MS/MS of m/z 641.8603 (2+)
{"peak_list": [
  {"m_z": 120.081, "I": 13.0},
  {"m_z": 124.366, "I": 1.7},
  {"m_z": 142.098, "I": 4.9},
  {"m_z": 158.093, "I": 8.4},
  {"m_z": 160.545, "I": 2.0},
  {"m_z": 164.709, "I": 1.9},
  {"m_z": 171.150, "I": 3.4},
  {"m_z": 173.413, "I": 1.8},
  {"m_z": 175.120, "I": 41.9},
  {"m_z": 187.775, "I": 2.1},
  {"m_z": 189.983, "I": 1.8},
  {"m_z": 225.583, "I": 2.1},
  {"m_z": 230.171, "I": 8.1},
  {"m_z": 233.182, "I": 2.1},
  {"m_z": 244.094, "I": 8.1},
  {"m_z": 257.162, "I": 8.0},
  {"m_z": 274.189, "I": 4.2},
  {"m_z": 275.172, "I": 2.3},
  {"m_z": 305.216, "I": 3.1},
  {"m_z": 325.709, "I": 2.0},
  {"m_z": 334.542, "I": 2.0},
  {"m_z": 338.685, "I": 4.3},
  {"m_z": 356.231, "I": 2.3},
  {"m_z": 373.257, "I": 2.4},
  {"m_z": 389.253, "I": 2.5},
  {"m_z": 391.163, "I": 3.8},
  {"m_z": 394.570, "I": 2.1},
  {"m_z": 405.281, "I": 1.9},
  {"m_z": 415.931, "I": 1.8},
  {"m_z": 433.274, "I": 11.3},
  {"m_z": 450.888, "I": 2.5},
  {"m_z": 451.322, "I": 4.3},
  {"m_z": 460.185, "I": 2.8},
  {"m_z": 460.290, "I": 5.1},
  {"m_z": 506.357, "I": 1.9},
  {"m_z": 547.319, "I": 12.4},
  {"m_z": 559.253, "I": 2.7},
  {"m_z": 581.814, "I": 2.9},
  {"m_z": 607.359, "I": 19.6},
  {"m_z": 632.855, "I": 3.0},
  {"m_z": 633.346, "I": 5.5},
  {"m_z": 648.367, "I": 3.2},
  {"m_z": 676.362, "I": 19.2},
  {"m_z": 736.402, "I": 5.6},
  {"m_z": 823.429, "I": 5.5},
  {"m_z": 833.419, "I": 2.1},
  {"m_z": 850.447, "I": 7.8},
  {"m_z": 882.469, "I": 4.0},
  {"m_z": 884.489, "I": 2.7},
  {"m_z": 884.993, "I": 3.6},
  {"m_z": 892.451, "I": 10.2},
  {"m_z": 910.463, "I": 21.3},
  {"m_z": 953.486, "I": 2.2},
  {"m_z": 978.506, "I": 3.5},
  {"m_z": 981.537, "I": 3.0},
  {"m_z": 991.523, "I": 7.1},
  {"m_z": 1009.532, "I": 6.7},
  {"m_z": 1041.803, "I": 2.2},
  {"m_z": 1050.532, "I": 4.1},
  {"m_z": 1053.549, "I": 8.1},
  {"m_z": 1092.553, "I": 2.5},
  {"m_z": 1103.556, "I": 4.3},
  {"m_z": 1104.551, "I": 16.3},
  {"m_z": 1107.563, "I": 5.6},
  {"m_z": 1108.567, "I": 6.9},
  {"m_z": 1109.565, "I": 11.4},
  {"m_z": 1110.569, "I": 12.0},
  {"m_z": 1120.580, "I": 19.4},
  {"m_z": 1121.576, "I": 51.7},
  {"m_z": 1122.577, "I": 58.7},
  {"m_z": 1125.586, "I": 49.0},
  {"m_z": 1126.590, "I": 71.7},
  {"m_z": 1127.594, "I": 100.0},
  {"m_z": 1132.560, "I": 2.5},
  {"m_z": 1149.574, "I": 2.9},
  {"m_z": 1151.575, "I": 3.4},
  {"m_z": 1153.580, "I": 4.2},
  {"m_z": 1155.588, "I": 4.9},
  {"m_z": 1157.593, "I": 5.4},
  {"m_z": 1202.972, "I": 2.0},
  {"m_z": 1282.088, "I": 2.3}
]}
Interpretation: (+304.21)-QNEFSVVR
Posterior probability: 99%
Also possible: -
Modified residues: a TMTpro tag on the N-terminus | Calculated monoisotopic mass: 1281.7002 Da | Precursor mass error: +4.6 ppm | Bonds covered: 7 of 7 | Species: Mus musculus | Observed mass: 1281.706 Da | Residues the ladder does not order: none
Matched peaks:
- immonium F, 120.08
- y1-NH3, 158.09
- y1, 175.12
- y2-NH3, 257.16
- y2, 274.19
- whole tag, 305.22
- y3-NH3, 356.23
- y3, 373.26
- int(NEF), 391.16
- a1, 405.28
- b1, 433.27
- y4, 460.29
- b2, 547.32
- y5, 607.36
- p-H2O++, 632.86
- p-NH3++, 633.35
- a3, 648.37
- b3, 676.36
- y6, 736.40
- b4, 823.43
- y7-NH3, 833.42
- y7, 850.45
- a5, 882.47
- b5-H2O, 892.45
- b5, 910.46
- a6, 981.54
- b6-H2O, 991.52
- b6, 1009.53

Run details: The sample was sourced from Mus musculus. Sample details: run type: fraction series; material: hippocampus; fraction: 34. Cleavage enzyme: trypsin. The fragmentation method was HCD, and the measurements were made on Orbitrap Exploris 480.